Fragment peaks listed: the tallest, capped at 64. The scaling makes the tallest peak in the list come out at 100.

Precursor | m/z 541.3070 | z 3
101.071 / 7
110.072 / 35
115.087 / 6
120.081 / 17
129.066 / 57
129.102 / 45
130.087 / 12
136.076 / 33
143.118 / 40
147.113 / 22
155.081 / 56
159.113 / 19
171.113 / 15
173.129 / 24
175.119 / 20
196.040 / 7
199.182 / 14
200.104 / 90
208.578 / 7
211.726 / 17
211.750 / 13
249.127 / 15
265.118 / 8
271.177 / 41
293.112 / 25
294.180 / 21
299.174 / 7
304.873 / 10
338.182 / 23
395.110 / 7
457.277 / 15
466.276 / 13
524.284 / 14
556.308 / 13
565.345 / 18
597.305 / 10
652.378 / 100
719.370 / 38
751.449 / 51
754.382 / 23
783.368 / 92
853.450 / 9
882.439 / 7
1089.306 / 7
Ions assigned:
110.07: imm. H
129.10: y1-H2O
130.09: y1-NH3
136.08: imm. Y
147.11: y1
173.13: a2
338.18: b3
466.28: y3
565.35: y4
652.38: y5
751.45: y6
754.38: b7-H2O
853.45: b8-H2O
Best match: SIHYVATVVSVYRK
How sure: 0.90
Molecular formula: C75H120N20O20
Calculated mass: 1620.8988 Da
Backbone bonds with an ion: 6 of 13
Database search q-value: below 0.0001
Species: Bacillus subtilis

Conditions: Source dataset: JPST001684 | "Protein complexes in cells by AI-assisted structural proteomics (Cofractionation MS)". organism=Bacillus subtilis subsp. subtilis str. 168. Sample details: strain: 168. Proteins were proteolysed with trypsin. Which instrument? Q Exactive.